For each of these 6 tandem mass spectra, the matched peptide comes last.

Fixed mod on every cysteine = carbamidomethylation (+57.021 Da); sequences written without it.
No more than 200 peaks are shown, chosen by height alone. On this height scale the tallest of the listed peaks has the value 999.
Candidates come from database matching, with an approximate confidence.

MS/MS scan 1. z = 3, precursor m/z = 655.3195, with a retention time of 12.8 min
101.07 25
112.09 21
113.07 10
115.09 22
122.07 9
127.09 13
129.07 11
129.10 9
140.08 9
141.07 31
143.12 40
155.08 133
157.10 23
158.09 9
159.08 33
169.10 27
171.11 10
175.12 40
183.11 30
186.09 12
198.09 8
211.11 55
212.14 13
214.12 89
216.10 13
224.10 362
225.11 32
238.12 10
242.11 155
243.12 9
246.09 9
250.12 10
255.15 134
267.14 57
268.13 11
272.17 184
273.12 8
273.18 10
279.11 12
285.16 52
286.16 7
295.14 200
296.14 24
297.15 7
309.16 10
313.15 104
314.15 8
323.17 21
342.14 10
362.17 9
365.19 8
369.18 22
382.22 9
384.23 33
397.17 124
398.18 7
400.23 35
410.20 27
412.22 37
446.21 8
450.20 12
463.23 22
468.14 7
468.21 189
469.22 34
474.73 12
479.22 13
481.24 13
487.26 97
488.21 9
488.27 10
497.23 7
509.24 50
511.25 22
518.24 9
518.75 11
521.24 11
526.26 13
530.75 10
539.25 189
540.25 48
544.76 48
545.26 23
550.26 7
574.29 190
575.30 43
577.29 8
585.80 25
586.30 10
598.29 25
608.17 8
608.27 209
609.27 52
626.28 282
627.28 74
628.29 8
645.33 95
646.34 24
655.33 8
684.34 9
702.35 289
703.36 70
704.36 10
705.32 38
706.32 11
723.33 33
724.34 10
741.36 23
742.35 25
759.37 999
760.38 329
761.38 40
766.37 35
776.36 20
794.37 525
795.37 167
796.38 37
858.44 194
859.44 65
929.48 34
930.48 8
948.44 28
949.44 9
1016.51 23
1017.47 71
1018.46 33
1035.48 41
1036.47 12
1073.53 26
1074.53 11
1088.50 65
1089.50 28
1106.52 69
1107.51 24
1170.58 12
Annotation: 175.12 (y1), 948.44 (y7), 474.73 (y7^2), 1035.48 (y8), 518.24 (y8^2), 702.35 (b6), 929.48 (b8), 1016.51 (b9), 158.09 (y1-17), 1017.47 (y8-18), 509.24 (y8-18^2), 684.34 (b6-18), 655.33 (prec^3), 112.09 (Imm-R-17), 518.75 (y8^2 isotope), 703.36 (b6 isotope), 704.36 (b6 2nd isotope), 930.48 (b8 isotope), 949.44 (y7 isotope), 1018.46 (y8-18 isotope)
Call: LVCESLINSDTLEWER
ID confidence: 90%
Theoretical neutral mass: 1962.9357 Da | Species: Homo sapiens | Measured neutral mass: 1962.937 Da

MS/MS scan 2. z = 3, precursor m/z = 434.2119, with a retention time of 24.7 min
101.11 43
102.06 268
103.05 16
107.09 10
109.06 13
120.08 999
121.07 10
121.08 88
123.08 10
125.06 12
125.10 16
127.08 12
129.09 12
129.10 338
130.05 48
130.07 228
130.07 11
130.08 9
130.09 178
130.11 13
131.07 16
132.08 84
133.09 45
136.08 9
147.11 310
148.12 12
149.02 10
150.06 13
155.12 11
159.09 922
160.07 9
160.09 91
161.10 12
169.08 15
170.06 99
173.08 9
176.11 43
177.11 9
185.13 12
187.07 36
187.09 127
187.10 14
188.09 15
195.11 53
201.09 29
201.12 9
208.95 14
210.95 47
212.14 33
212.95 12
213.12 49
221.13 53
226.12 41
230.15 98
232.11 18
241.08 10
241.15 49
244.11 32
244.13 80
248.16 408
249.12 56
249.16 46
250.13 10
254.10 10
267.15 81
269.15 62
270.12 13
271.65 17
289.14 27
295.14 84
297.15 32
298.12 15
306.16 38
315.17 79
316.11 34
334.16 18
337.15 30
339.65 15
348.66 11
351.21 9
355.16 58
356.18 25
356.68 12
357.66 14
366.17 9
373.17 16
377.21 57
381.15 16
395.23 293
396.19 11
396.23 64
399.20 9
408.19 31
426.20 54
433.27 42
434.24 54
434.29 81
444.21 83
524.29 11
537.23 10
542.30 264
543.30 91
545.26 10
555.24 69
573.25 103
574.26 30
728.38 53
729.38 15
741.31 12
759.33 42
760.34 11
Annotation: 147.11 (y1), 248.16 (y2), 395.23 (y3), 542.30 (y4), 271.65 (y4^2), 728.38 (y5), 244.13 (b2), 315.17 (b3), 444.21 (b4), 573.25 (b5), 759.33 (b6), 129.10 (y1-18), 130.09 (y1-17), 230.15 (y2-18), 377.21 (y3-18), 524.29 (y4-18), 356.18 (y5-17^2), 226.12 (b2-18), 297.15 (b3-18), 426.20 (b4-18), 555.24 (b5-18), 101.11 (a1), 545.26 (a5), 187.07 (internal-DA), 201.09 (internal-AE), 221.13 (internal-FT-28), 249.12 (internal-FT), 267.15 (internal-FF-28), 295.14 (internal-FF), 306.16 (internal-WF-28), 316.11 (internal-DAE), 334.16 (internal-WF), 102.06 (Imm-E), 120.08 (Imm-F), 159.09 (Imm-W), 121.08 (Imm-F isotope), 148.12 (y1 isotope), 160.09 (Imm-W isotope), 161.10 (Imm-W 2nd isotope), 249.16 (y2 isotope), 250.13 (internal-FT isotope), 356.68 (y5-17^2 isotope), 396.23 (y3 isotope), 543.30 (y4 isotope), 574.26 (b5 isotope), 729.38 (y5 isotope)
Call: KDAEEWFFTK
ID confidence: 99%
Theoretical neutral mass: 1299.6136 Da | Species: Homo sapiens | Measured neutral mass: 1299.614 Da

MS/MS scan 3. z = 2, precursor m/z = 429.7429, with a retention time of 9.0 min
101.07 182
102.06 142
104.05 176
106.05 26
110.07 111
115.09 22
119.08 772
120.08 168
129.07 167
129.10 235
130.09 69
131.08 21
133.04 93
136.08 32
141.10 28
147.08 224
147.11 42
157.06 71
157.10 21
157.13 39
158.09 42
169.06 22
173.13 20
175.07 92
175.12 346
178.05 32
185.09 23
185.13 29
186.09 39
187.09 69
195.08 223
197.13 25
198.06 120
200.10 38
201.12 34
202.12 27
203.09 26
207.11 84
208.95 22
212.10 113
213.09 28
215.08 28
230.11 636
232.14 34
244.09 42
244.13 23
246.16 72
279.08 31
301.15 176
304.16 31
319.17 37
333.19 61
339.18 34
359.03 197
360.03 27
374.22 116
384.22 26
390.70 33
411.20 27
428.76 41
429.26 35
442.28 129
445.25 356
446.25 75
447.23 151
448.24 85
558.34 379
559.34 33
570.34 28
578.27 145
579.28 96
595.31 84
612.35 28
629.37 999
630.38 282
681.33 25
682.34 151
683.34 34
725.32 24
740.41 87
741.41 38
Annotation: 175.12 (y1), 246.16 (y2), 374.22 (y3), 445.25 (y4), 558.34 (y5), 629.37 (y6), 230.11 (b2), 301.15 (b3), 158.09 (y1-17), 612.35 (y6-17), 740.41 (y7-17), 212.10 (b2-18), 213.09 (b2-17), 202.12 (a2), 157.13 (internal-AL-28), 185.13 (internal-AL), 200.10 (internal-QA), 384.22 (internal-QALA), 101.07 (Imm-Q), 446.25 (y4 isotope), 559.34 (y5 isotope), 630.38 (y6 isotope), 741.41 (y7-17 isotope)
Call: TQALAQAR
ID confidence: 99%
Theoretical neutral mass: 857.4719 Da | Species: Homo sapiens | Measured neutral mass: 857.471 Da

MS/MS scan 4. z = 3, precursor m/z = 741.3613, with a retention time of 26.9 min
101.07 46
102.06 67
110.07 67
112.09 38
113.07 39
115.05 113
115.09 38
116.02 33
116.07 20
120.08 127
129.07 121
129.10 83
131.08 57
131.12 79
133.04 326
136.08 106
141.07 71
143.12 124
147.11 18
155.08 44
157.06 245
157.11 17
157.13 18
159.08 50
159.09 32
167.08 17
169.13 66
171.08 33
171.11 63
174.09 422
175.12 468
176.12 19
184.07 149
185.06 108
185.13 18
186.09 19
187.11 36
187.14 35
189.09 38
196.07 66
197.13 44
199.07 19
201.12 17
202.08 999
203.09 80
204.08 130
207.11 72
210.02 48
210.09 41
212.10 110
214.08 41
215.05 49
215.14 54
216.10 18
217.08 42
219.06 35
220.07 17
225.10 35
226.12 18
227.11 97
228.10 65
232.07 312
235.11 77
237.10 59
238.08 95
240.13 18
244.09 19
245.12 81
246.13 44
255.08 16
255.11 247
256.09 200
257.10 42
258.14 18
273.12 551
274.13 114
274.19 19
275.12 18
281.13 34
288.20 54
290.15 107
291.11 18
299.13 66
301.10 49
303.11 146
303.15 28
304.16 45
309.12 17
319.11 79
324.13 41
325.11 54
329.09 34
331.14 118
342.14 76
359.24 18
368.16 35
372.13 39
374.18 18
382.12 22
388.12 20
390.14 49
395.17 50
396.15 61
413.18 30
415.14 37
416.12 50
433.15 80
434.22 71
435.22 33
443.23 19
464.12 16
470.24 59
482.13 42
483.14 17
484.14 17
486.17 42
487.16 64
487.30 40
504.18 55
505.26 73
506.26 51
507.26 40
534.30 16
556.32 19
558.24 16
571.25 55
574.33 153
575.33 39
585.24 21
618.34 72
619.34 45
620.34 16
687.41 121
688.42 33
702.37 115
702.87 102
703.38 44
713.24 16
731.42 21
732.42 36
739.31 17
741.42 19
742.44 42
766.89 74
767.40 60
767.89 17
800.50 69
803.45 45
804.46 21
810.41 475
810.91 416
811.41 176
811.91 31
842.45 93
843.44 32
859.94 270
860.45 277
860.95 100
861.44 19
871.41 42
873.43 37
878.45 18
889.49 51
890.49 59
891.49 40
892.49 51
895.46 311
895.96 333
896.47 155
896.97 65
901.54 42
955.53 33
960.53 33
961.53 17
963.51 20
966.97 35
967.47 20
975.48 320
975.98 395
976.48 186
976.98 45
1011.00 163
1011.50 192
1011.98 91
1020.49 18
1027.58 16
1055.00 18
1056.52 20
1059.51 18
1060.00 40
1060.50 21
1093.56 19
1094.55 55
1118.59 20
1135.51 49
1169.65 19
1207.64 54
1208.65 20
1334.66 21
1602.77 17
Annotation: 175.12 (y1), 304.16 (y2), 702.37 (y12^2), 766.89 (y13^2), 810.41 (y14^2), 859.94 (y15^2), 895.46 (y16^2), 975.48 (y17^2), 1011.00 (y18^2), 202.08 (b2), 273.12 (b3), 433.15 (b4), 504.18 (b5), 157.11 (y1-18), 443.23 (y3-17), 556.32 (y4-17), 842.45 (y7-17), 955.53 (y8-17), 1169.65 (y10-17), 966.97 (y17-17^2), 184.07 (b2-18), 185.06 (b2-17), 255.11 (b3-18), 256.09 (b3-17), 415.14 (b4-18), 416.12 (b4-17), 486.17 (b5-18), 487.16 (b5-17), 585.24 (b6-18), 174.09 (a2), 245.12 (a3), 131.08 (internal-SA-28), 141.07 (internal-SA-18), 143.12 (internal-AV-28), 157.13 (internal-AL-28), 159.08 (internal-SA), 171.11 (internal-AV), 185.13 (internal-AL), 187.11 (internal-VS), 187.14 (internal-TL-28), 189.09 (internal-SE-28), 197.13 (internal-TL-18), 199.07 (internal-SE-18), 201.12 (internal-LS), 204.08 (internal-AC-28), 215.14 (internal-TL), 216.10 (internal-SQ), 217.08 (internal-SE), 232.07 (internal-AC), 240.13 (internal-AVS-18), 258.14 (internal-AVS), 301.10 (internal-SAC-18), 303.11 (internal-ACA), 319.11 (internal-SAC), 331.14 (internal-CAV), 390.14 (internal-SACA), 101.07 (Imm-Q), 102.06 (Imm-E), 112.09 (Imm-R-17), 133.04 (Imm-C(cam)), 176.12 (y1 isotope), 203.09 (b2 isotope), 257.10 (b3-17 isotope), 702.87 (y12^2 isotope), 703.38 (y12^2 2nd isotope), 767.40 (y13^2 isotope), 767.89 (y13^2 2nd isotope), 810.91 (y14^2 isotope), 811.41 (y14^2 2nd isotope), 811.91 (y14^2 3rd isotope), 843.44 (y7-17 isotope), 860.45 (y15^2 isotope), 860.95 (y15^2 2nd isotope), 895.96 (y16^2 isotope), 896.47 (y16^2 2nd isotope), 896.97 (y16^2 3rd isotope), 975.98 (y17^2 isotope), 976.48 (y17^2 2nd isotope), 976.98 (y17^2 3rd isotope), 1011.50 (y18^2 isotope)
Call: NSACAVSEGCTLLSQALRER
ID confidence: 90%
Theoretical neutral mass: 2221.0580 Da | Species: Homo sapiens | Measured neutral mass: 2221.062 Da

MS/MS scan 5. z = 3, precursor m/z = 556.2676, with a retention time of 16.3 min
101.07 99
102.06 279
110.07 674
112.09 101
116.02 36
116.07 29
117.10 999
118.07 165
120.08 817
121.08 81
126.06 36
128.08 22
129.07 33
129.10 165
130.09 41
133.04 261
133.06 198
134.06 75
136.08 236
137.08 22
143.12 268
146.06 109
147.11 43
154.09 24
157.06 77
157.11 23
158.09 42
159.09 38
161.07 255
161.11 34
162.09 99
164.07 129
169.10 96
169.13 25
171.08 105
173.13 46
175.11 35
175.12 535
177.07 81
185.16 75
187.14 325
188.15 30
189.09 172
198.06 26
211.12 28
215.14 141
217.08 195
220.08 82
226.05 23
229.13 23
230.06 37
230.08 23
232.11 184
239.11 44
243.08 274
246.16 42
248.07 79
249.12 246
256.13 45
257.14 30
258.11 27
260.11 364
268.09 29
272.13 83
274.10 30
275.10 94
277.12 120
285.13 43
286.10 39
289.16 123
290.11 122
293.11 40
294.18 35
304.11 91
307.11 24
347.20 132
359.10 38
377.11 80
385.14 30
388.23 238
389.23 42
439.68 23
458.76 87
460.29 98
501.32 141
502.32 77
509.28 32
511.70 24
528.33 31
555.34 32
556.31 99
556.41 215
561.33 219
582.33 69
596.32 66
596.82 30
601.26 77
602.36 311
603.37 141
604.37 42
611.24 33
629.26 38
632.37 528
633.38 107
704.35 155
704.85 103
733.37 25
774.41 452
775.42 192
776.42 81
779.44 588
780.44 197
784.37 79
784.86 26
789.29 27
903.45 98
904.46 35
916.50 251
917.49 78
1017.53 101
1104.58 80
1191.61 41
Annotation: 175.12 (y1), 246.16 (y2), 347.20 (y3), 460.29 (y4), 561.33 (y5), 632.37 (y6), 779.44 (y7), 916.50 (y8), 458.76 (y8^2), 1017.53 (y9), 509.28 (y9^2), 1104.58 (y10), 1191.61 (y11), 596.32 (y11^2), 704.35 (y13^2), 784.37 (y14^2), 260.11 (b2), 157.11 (y1-18), 158.09 (y1-17), 229.13 (y2-17), 232.11 (a2), 286.10 (internal-SES-18), 304.11 (internal-SES), 359.10 (internal-CSE-18), 377.11 (internal-CSE), 102.06 (Imm-E), 110.07 (Imm-H), 112.09 (Imm-R-17), 120.08 (Imm-F), 133.04 (Imm-C(cam)), 121.08 (Imm-F isotope), 596.82 (y11^2 isotope), 633.38 (y6 isotope), 704.85 (y13^2 isotope), 780.44 (y7 isotope), 784.86 (y14^2 isotope), 917.49 (y8 isotope)
Call: VCSESSTHFATLTAR
ID confidence: 99%
Theoretical neutral mass: 1665.7781 Da | Species: Homo sapiens | Measured neutral mass: 1665.781 Da

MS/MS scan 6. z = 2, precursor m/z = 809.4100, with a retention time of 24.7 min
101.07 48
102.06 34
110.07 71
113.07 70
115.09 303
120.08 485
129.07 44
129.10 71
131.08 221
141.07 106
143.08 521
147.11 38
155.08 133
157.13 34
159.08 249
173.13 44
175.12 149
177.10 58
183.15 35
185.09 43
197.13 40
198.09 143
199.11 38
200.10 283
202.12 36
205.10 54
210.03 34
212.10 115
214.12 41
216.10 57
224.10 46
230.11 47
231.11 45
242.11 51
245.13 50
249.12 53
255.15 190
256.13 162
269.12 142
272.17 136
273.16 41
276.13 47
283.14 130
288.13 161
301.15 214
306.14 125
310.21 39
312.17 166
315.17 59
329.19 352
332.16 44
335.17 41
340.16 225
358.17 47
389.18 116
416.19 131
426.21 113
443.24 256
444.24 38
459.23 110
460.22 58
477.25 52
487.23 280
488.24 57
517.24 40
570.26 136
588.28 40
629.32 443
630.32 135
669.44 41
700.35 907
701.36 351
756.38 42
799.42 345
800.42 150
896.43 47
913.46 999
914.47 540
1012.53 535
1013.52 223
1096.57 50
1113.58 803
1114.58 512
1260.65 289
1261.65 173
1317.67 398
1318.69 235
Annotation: 175.12 (y1), 272.17 (y2), 329.19 (y3), 443.24 (y4), 629.32 (y5), 700.35 (y6), 799.42 (y7), 913.46 (y8), 1012.53 (y9), 1113.58 (y10), 1260.65 (y11), 1317.67 (y12), 143.08 (b2), 200.10 (b3), 301.15 (b4), 358.17 (b5), 255.15 (y2-17), 312.17 (y3-17), 426.21 (y4-17), 1096.57 (y10-17), 283.14 (b4-18), 340.16 (b5-18), 487.23 (b6-18), 588.28 (b7-18), 115.09 (a2), 273.16 (a4), 101.07 (internal-AG-28), 129.07 (internal-AG), 131.08 (internal-GT-28), 141.07 (internal-GT-18), 155.08 (internal-GP), 159.08 (internal-GT), 177.10 (internal-GF-28), 198.09 (internal-GTG-18), 205.10 (internal-GF), 212.10 (internal-AGT-18), 214.12 (internal-VN), 216.10 (internal-GTG), 230.11 (internal-AGT), 231.11 (internal-FT-18), 249.12 (internal-FT), 269.12 (internal-NGP), 288.13 (internal-TGF-18), 306.14 (internal-TGF), 315.17 (internal-TVN), 120.08 (Imm-F), 444.24 (y4 isotope), 488.24 (b6-18 isotope), 630.32 (y5 isotope), 701.36 (y6 isotope), 800.42 (y7 isotope), 914.47 (y8 isotope), 1114.58 (y10 isotope), 1261.65 (y11 isotope)
Call: AAGTGFTVNVAWNGPR
ID confidence: 99%
Theoretical neutral mass: 1616.8059 Da | Species: Homo sapiens | Measured neutral mass: 1616.805 Da

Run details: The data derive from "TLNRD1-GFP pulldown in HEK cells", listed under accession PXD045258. Sample source (organism): Homo sapiens. The sample: strain: HEK293T; material: cell lysate; genotype: transient expression of GFP-TLNRD1; treatment: GFP-TLNRD1 bait; medium: DMEM with 10% fetal bovine serum; extract: GFP-Trap pulldown. Proteolytic enzyme: trypsin. Recorded with HCD fragmentation (instrument: Orbitrap Fusion Lumos).